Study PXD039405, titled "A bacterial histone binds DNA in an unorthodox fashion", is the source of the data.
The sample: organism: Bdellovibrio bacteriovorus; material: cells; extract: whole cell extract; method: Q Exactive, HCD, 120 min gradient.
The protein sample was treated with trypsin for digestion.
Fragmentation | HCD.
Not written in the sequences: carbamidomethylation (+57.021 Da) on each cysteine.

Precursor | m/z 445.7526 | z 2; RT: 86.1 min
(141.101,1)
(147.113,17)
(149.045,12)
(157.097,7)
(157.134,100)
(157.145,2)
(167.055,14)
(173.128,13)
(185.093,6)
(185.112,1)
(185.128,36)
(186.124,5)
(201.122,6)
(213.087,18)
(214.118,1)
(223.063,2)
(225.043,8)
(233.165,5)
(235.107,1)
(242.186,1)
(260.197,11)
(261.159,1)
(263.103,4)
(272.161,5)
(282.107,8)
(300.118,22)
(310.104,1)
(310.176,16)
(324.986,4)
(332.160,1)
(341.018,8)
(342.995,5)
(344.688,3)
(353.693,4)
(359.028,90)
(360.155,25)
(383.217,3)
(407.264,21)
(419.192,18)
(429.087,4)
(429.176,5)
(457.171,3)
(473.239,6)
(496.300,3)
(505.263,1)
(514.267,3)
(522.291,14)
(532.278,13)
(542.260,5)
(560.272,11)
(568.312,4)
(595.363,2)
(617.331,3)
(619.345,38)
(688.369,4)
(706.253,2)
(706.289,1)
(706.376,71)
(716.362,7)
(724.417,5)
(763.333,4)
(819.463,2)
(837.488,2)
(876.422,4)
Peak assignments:
* 147.113 = y1
* 157.097 = internal-SP-CO
* 157.134 = a2
* 173.128 = internal-LS-CO
* 185.093 = internal-SP
* 185.128 = b2
* 201.122 = internal-LS
* 213.087 = internal-PD
* 233.165 = internal-FI-CO
* 235.107 = internal-DF-CO
* 242.186 = y2-H2O
* 260.197 = y2
* 261.159 = internal-FI
* 263.103 = internal-DF
* 272.161 = b3
* 282.107 = internal-SPD-H2O
* 300.118 = internal-SPD
* 310.176 = y5 2+
* 344.688 = y6-H2O 2+
* 353.693 = y6 2+
* 360.155 = internal-PDF
* 407.264 = y3
* 473.239 = internal-PDFI
* 505.263 = y4-NH3
* 522.291 = y4
* 619.345 = y5
* 688.369 = y6-H2O
* 706.376 = y6
* 819.463 = y7
Plausible peptides: {"ALSPDFIK": "99%"}
Mods: none
Molecular formula: C42H67N9O12
Monoisotopic mass: 889.4909 Da
Error: -0.3 ppm
Share of listed intensity explained: 65%
Cleavages seen: 7 of 7
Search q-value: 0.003
Observed mass: 889.491 Da
Termini: one end was not made by the enzyme